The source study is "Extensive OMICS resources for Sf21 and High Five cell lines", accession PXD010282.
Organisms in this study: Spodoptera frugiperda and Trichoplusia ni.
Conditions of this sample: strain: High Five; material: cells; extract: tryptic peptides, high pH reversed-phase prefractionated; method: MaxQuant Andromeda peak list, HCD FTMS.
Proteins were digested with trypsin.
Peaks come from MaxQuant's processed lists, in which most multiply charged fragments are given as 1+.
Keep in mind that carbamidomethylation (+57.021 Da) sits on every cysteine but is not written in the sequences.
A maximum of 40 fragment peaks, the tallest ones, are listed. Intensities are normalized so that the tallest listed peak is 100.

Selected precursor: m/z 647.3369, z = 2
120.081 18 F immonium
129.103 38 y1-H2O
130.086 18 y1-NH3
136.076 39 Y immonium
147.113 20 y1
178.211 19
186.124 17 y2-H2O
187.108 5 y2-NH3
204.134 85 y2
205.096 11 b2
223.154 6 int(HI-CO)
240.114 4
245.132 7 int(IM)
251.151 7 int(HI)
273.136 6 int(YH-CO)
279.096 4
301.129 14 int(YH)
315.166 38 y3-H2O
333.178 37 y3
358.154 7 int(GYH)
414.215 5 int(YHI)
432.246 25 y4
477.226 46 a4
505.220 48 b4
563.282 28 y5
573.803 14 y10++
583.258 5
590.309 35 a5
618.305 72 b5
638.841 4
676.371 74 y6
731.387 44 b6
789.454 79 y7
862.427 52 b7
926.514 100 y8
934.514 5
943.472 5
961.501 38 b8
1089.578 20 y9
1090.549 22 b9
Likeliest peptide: FGYHIIMVEGK (confidence 0.99)
Calculated monoisotopic mass: 1292.6587 Da
Bond coverage: 10 of 10
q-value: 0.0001
Neutral mass: 1292.659 Da